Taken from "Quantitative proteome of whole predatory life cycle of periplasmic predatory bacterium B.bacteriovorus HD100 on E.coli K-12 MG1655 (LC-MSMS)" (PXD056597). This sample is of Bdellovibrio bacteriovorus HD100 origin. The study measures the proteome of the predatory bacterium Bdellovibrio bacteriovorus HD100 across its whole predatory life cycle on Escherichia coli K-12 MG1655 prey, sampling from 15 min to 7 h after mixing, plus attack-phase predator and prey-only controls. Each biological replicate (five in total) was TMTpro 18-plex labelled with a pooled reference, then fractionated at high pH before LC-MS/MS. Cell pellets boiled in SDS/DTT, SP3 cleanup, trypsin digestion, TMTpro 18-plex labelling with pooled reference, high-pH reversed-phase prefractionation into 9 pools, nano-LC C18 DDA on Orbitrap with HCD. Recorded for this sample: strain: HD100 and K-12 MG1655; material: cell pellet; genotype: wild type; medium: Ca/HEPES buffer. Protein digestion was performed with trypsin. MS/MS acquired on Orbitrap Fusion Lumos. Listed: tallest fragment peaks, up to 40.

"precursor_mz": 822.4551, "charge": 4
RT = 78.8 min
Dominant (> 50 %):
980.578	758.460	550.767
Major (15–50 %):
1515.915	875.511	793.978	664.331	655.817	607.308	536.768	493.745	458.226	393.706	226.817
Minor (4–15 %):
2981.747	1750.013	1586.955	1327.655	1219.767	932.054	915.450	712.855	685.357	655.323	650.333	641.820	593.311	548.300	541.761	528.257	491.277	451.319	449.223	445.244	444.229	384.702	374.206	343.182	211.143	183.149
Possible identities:
1. [+304.2071]-ADGHTEANLNPLYAPQAGELLSLK[+304.2071]R (confidence 99%)
Elemental formula: C133[13C]14H238N36[15N]4O44
Monoisotopic mass: 3285.7967 Da
Matched intensity: 88%
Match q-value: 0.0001
From protein: oxoglutarate dehydrogenase (succinyl-transferring) (sucA, Q6MJP2)
Position in protein: 65-89
Neutral mass: 3285.791 Da
Residues whose order the peaks leave open: A1-D2, P15-A17, G18-R25
Fragment ions: 550.767 = b8^2 | 758.460 = y11^2 | 980.578 = y15^2 | 493.745 = b7^2 | 793.978 = y12^2 | 875.511 = y13^2 | 664.331 = b10^2 | 607.308 = b9^2 | 1515.915 = y11 | 458.226 = b6^2 | 393.706 = b5^2 | 655.817 = b10-NH3^2 | 449.223 = b6-H2O^2 | 343.182 = b4^2 | 384.702 = b5-H2O^2 | 685.357 = b4 | 374.206 = internal-PLY | 211.143 = internal-PL | 541.761 = b8-H2O^2 | 491.277 = b2 | 1219.767 = y8 | 932.054 = y14^2 | 183.149 = internal-PL-CO | 548.300 = b3 | 1586.955 = y12 | 445.244 = internal-PLYA | 655.323 = b10-H2O^2 | 712.855 = b11^2 | 1750.013 = y13 | 915.450 = b6 | 1327.655 = b10